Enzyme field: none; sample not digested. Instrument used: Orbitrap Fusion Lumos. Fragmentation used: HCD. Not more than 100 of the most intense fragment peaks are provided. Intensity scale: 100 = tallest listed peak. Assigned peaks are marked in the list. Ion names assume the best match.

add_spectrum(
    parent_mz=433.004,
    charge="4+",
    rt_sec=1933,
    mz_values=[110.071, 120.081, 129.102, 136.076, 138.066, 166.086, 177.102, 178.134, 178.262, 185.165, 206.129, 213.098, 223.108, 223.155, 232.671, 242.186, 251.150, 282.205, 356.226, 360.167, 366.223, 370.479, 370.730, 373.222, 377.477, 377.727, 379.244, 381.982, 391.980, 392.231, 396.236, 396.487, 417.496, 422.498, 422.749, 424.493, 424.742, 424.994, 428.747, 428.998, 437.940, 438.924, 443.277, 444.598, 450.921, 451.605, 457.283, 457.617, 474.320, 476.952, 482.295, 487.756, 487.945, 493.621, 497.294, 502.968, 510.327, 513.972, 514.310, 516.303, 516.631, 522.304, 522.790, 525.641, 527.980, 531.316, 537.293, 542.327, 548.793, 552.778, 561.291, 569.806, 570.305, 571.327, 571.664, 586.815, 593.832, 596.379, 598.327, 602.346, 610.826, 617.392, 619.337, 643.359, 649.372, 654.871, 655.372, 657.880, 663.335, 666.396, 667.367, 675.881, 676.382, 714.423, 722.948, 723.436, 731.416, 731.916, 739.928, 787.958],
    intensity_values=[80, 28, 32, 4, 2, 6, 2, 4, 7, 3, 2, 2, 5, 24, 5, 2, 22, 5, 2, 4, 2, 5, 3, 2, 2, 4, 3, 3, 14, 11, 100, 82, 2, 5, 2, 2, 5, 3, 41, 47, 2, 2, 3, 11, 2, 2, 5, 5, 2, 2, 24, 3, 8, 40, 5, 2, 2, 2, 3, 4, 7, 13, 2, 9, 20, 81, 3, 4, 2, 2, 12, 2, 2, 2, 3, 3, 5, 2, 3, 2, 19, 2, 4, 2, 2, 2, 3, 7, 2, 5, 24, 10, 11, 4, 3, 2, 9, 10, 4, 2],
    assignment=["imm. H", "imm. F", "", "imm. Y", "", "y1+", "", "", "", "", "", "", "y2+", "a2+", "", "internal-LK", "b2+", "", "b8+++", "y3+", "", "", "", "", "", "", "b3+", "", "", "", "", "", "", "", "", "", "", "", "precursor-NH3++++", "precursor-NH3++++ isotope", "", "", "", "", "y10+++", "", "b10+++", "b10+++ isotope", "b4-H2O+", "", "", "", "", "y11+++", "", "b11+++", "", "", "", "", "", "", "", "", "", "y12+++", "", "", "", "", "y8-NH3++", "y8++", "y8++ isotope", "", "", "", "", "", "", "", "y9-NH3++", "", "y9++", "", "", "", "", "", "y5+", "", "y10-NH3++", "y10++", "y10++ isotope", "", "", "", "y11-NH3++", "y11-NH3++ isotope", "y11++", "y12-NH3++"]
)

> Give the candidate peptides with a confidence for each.
HLKIVYRRFRHGF 99%